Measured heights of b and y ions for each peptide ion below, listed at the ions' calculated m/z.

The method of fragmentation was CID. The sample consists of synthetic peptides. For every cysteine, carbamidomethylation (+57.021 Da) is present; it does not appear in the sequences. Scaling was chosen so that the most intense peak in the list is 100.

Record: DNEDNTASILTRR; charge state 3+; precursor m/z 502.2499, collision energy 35
175.119=3 (y1),
216.638=1 (y3++),
230.077=10 (b2),
273.180=2 (y4++),
329.722=1 (y5++),
331.220=1 (y2),
359.120=5 (b3),
373.238=9 (y6++),
432.268=1 (y3),
459.280=9 (y8++),
474.147=3 (b4),
516.301=18 (y9++),
545.352=1 (y4),
573.815=57 (y10++),
638.336=100 (y11++),
658.436=1 (y5),
689.237=1 (b6),
695.358=1 (y12++),
745.468=1 (y6),
760.274=1 (b7),
816.505=1 (y7),
847.306=2 (b8),
917.553=1 (y8),
960.391=1 (b9)

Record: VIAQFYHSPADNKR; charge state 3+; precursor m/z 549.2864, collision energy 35
175.119=1 (y1),
209.132=1 (y3++),
213.160=7 (b2),
266.646=1 (y4++),
284.197=1 (b3),
302.164=1 (y5++),
303.214=1 (y2),
350.690=1 (y6++),
394.206=2 (y7++),
412.255=1 (b4),
417.257=2 (y3),
430.227=1 (b7++),
462.736=2 (y8++),
473.743=1 (b8++),
522.269=2 (b9++),
532.284=2 (y4),
544.268=1 (y9++),
559.324=1 (b5),
603.321=1 (y5),
615.301=1 (b11++),
617.802=12 (y10++),
672.323=3 (b12++),
681.831=10 (y11++),
700.374=4 (y6),
717.350=100 (y12++),
722.387=1 (b6),
736.370=1 (b13++),
773.892=12 (y13++),
787.406=2 (y7),
859.446=1 (b7),
924.465=1 (y8),
946.478=1 (b8),
1043.531=1 (b9),
1087.528=1 (y9),
1114.568=1 (b10),
1229.595=1 (b11),
1234.596=1 (y10)

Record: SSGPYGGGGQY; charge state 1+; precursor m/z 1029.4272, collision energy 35
310.140=1 (y2),
329.146=1 (b4),
367.161=1 (y3),
424.183=1 (y4),
481.204=4 (y5),
492.209=2 (b5),
538.226=26 (y6),
549.230=2 (b6),
606.252=4 (b7),
663.273=5 (b8),
701.289=5 (y7),
720.295=6 (b9),
798.342=43 (y8),
848.353=44 (b10),
855.363=100 (y9),
942.395=3 (y10)

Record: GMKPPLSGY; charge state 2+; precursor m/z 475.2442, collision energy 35
182.081=15 (y1),
189.069=8 (b2),
239.103=12 (y2),
256.138=1 (b5++),
317.164=15 (b3),
326.135=11 (y3),
356.197=1 (b7++),
381.213=3 (y7++),
384.707=4 (b8++),
414.217=1 (b4),
439.219=4 (y4),
511.270=1 (b5),
536.271=1 (y5),
624.354=13 (b6),
633.324=100 (y6),
711.386=15 (b7),
761.419=45 (y7),
768.407=21 (b8)

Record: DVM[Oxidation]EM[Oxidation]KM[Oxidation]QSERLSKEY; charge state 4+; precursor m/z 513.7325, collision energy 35
182.081=17 (y1),
215.103=25 (b2),
220.113=1 (y3++),
265.817=1 (y6+++),
308.831=2 (y7+++),
311.124=9 (y2),
320.171=1 (y5++),
337.842=3 (y8+++),
362.138=12 (b3),
380.528=3 (y9+++),
383.659=4 (b6++),
398.222=12 (y6++),
429.540=7 (y10+++),
439.219=10 (y3),
457.177=23 (b7++),
462.743=12 (y7++),
472.238=28 (y11+++),
491.181=20 (b4),
506.259=24 (y8++),
521.206=10 (b8++),
521.250=10 (y12+++),
526.251=5 (y4),
538.570=5 (b13+++),
564.722=100 (b9++),
570.288=15 (y9++),
581.269=8 (b14+++),
624.283=21 (b15+++),
629.243=13 (b10++),
638.216=7 (b5),
639.335=7 (y5),
643.806=41 (y10++),
646.299=9 (y15+++),
707.294=5 (b11++),
763.836=1 (b12++),
766.311=7 (b6),
781.371=3 (y12++),
795.436=1 (y6),
807.352=1 (b13++),
871.400=1 (b14++),
913.346=1 (b7),
1011.511=1 (y8)